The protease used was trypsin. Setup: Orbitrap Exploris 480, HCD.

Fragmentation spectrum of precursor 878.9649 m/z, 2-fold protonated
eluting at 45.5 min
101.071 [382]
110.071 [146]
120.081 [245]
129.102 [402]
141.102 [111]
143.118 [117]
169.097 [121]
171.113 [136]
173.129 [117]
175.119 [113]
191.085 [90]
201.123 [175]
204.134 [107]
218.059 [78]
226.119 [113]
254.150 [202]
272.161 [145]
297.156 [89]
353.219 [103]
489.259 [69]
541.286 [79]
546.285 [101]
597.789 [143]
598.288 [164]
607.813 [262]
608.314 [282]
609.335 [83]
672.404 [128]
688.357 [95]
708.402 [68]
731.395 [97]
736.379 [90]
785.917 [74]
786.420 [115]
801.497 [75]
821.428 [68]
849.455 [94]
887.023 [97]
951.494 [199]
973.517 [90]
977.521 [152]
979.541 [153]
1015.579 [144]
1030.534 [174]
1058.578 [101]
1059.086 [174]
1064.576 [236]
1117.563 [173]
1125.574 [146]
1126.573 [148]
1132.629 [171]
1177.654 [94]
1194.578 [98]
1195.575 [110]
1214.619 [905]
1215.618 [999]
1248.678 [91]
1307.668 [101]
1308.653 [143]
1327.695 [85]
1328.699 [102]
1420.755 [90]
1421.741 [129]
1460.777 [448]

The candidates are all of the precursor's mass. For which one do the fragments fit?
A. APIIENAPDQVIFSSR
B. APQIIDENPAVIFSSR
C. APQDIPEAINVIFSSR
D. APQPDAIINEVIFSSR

Candidate D. Matches among the b and y ions: 5 for A, 6 for B, 6 for C and 9 for D.

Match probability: 99%
Interpreted peaks: {"175.119": "y1", "609.335": "y5", "708.402": "y6", "951.494": "y8", "1064.576": "y9", "1177.654": "y10", "1460.777": "y13", "169.097": "b2", "297.156": "b3", "785.917": "y14-H2O++", "141.102": "a2", "101.071": "immonium Q", "120.081": "immonium F", "786.420": "y14-H2O++ 13C"}
Probable co-eluting peptide: GGVLHQGSIQNCLLPSGWDELLAAR, charge 3, m/z 878.78; its peaks: y6 672.404, b8 736.379, b9 849.455, b10 977.521, y9 1030.534, y10 1117.563, y11 1214.619, y12 1327.695